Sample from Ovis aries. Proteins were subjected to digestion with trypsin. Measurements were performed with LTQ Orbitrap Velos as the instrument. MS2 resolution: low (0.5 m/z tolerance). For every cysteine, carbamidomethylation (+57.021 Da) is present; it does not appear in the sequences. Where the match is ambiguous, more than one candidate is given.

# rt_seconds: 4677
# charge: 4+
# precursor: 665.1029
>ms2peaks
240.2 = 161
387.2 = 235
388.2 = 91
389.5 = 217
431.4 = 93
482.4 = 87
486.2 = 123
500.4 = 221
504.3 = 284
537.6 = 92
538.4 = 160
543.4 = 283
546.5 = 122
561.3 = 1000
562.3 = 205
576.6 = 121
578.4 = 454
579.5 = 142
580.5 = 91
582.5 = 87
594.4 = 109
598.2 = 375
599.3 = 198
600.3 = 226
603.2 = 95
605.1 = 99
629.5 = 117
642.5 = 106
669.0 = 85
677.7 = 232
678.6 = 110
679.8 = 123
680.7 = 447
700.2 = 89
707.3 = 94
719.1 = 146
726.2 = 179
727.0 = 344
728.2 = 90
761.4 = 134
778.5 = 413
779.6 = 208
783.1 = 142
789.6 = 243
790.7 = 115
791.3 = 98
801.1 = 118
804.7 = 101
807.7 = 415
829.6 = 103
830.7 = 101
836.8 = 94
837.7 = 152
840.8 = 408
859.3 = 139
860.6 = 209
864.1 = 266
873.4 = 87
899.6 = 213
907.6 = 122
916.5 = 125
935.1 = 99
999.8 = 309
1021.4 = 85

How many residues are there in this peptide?
25 residues in total.

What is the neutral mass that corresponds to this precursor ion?
2656.382 Da, calculated as (m/z − 1.00728) × 4.

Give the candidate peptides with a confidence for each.
ERGPEEEHLGILGPVIAAEVGDTIR
Conf.: 99%

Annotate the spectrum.
- y3, 389.5
- y4, 504.3
- y5-H2O, 543.4
- y5, 561.3
- y5 iso1, 562.3
- y6-H2O, 642.5
- b12 2+, 680.7
- y7, 789.6
- y7 iso1, 790.7
- y16 2+, 791.3
- b15 2+, 807.7
- y8, 860.6
- b16 2+, 864.1
- b17 2+, 899.6
- y18 2+, 916.5
- b18 2+, 935.1
- b19 2+, 999.8

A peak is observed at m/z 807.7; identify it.
The ion observed at m/z 807.7 is b15 2+. It represents the first 15 residues (ERGPEEEHLGILGPV), charge 2+.

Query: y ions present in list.
y3, y4, y5, y7, y8, y16 and y18.